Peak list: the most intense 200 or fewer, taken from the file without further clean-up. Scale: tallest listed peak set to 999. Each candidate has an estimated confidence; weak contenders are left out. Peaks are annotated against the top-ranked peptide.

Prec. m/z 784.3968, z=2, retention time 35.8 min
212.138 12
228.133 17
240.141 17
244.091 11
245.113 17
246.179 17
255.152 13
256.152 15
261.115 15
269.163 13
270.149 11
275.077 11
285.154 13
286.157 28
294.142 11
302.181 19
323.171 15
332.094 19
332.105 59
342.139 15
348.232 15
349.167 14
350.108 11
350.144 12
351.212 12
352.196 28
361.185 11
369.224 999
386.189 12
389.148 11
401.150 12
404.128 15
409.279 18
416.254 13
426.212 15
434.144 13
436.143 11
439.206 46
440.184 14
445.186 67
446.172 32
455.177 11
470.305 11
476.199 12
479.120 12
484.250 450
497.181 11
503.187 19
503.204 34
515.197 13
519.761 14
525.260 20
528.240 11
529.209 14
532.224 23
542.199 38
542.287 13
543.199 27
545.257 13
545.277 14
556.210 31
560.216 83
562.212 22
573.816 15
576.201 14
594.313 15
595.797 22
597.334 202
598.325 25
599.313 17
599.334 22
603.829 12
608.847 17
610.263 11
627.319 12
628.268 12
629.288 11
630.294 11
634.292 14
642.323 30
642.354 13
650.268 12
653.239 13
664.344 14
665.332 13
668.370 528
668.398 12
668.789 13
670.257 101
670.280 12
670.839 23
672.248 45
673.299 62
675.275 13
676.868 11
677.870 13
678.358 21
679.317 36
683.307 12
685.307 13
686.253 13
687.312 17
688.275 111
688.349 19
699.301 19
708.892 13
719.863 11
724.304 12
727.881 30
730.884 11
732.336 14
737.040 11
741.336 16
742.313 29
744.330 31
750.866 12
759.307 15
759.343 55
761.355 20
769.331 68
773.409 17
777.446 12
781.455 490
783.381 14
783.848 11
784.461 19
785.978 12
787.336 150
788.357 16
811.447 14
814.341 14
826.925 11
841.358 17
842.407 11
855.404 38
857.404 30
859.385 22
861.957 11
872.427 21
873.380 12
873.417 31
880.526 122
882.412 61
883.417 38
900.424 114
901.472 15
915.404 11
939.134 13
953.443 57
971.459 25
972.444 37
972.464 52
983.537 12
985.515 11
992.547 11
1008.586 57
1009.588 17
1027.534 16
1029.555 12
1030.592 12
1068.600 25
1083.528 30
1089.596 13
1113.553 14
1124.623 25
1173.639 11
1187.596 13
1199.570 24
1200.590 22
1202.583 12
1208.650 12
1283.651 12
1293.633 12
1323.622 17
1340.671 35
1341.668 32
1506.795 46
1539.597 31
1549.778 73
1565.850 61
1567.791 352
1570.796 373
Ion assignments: {"369.224": "y3 +PPR", "484.250": "y4 +D", "597.334": "y5 +I", "668.370": "y6 +A", "781.455": "y7 +I", "880.526": "y8 +V", "1008.586": "y9 +Q", "1283.651": "y11 +C[Carbamidomethyl]D", "642.323": "y11^2+", "1340.671": "y12 +G", "670.839": "y12^2+", "228.133": "b3 +GGI", "285.154": "b4 +G", "445.186": "b5 +C[Carbamidomethyl]", "560.216": "b6 +D", "688.275": "b7 +Q", "787.336": "b8 +V", "900.424": "b9 +I", "971.459": "b10 +A", "1199.570": "b12 +ID", "351.212": "y3-H2O", "352.196": "y3-NH3", "1323.622": "y12-NH3", "542.199": "b6-H2O", "670.257": "b7-H2O", "769.331": "b8-H2O", "882.412": "b9-H2O", "953.443": "b10-H2O", "759.343": "a8", "872.427": "a9", "1567.791": "prec", "244.091": "internal DQ", "446.172": "internal IGC[Carbamidomethyl]D", "503.187": "internal C[Carbamidomethyl]DQV", "543.199": "b6-H2O iso1", "883.417": "b9-H2O iso1", "1009.588": "y9 iso1", "1341.668": "y12 iso1"}
Peptide candidates:
1. GGIGC[Carbamidomethyl]DQVIAIDPPR, confident
Precursor error: -2.2 ppm
Intensity explained: 60%
Bond coverage: 10 of 14
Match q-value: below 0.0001
Protein: Diaminopimelate epimerase (dapF, B8GVW2)
Residues: 45-59
Measured neutral mass: 1566.779 Da
Order not fixed by the main ion series: G1-I3, P13-R15

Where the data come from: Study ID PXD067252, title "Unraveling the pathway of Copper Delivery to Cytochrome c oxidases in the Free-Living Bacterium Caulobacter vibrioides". Sample from Caulobacter vibrioides NA1000. Recorded for this sample: strain: NA1000; material: whole cells. Digest: trypsin. The spectra were recorded on timsTOF Pro.